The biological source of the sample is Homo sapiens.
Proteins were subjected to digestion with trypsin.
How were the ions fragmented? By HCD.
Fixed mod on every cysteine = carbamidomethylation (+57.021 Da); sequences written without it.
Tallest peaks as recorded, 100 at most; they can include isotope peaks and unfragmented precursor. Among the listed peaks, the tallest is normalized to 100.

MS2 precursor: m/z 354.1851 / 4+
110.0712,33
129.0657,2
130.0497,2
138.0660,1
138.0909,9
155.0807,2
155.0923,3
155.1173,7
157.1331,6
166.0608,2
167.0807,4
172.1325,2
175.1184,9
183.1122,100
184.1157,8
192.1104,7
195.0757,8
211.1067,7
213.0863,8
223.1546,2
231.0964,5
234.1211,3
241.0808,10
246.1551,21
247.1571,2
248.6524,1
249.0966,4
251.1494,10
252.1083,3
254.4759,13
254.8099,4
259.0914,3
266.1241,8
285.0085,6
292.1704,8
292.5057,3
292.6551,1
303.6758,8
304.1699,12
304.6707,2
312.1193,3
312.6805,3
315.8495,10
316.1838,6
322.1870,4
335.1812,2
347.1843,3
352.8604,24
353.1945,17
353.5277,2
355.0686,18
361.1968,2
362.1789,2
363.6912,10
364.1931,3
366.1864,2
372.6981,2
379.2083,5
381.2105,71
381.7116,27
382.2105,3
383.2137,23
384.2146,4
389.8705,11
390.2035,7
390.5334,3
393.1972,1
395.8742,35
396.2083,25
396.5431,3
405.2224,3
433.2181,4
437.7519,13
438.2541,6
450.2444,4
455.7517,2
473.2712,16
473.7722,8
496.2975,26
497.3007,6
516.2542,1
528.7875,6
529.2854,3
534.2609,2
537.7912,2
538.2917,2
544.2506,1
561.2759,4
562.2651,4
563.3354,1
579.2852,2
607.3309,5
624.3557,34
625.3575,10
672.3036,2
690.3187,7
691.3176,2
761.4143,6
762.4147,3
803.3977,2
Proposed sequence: [Gln->pyro-Glu]-QVEEALHQLHAR (99%)
Molecular formula: C61H96N20O19
Cleavages seen: 10 of 11
Protein: 26S proteasome non-ATPase regulatory subunit 9 (PSMD9, O00233)
Peak identities:
- 110.0712: H immonium
- 175.1184: y1
- 183.1122: a2
- 184.1157: a2 isotope
- 192.1104: y3 2+
- 211.1067: b2
- 223.1546: int(LH-CO)
- 231.0964: int(EE-CO)
- 241.0808: int(EE-H2O)
- 246.1551: y2
- 247.1571: y2 isotope
- 248.6524: y4 2+
- 251.1494: int(LH)
- 254.4759: y6 3+
- 254.8099: y6 3+ isotope
- 259.0914: int(EE)
- 266.1241: int(HQ)
- 292.1704: y7 3+
- 292.5057: y7 3+ isotope
- 304.1699: y5-NH3 2+
- 304.6707: y5-NH3 2+ isotope
- 312.6805: y5 2+
- 315.8495: y8 3+
- 316.1838: y8 3+ isotope
- 322.1870: int(ALH)
- 366.1864: y3-NH3
- 372.6981: y6-NH3 2+
- 379.2083: int(LHQ)
- 381.2105: y6 2+
- 381.7116: y6 2+ isotope
- 382.2105: y6 2+ 2nd isotope
- 383.2137: y3
- 384.2146: y3 isotope
- 437.7519: y7 2+
- 438.2541: y7 2+ isotope
- 450.2444: int(ALHQ)
- 473.2712: y8 2+
- 473.7722: y8 2+ isotope
- 496.2975: y4
- 497.3007: y4 isotope
- 516.2542: b9 2+
- 528.7875: y9-H2O 2+
- 529.2854: y9-H2O 2+ isotope
- 537.7912: y9 2+
- 538.2917: y9 2+ isotope
- 607.3309: y5-NH3
- 624.3557: y5
- 625.3575: y5 isotope
- 761.4143: y6
- 762.4147: y6 isotope